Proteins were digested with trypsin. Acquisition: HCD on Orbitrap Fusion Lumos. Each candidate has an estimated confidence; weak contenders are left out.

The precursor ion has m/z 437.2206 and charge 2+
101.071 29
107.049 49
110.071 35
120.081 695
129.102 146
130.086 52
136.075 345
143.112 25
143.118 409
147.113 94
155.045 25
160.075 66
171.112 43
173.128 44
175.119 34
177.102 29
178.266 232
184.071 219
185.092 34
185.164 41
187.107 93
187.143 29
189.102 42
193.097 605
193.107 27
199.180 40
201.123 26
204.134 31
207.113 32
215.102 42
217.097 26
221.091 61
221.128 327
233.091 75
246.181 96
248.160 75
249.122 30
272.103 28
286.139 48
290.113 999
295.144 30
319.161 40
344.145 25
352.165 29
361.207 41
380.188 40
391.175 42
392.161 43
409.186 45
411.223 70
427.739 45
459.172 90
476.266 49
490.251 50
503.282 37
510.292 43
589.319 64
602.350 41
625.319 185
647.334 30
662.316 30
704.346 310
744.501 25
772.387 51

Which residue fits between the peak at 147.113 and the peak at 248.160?
A difference of 101.047 is observed; it matches threonine (T), residue mass 101.048.

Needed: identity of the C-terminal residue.
Lysine [K].

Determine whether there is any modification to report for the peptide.
Negative.

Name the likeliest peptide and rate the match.
TFDVYTK
Confidence in the match: firm
Other contenders: none found

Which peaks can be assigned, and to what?
imm(F) 120.081; y(1)-H2O 129.102; y(1)-NH3 130.086; imm(Y) 136.075; y(1) 147.113; a(2) 221.128; y(2) 248.160; b(2) 249.122; y(3) 411.223; y(4) 510.292; y(5) 625.319; y(6) 772.387

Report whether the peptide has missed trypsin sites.
Zero missed sites.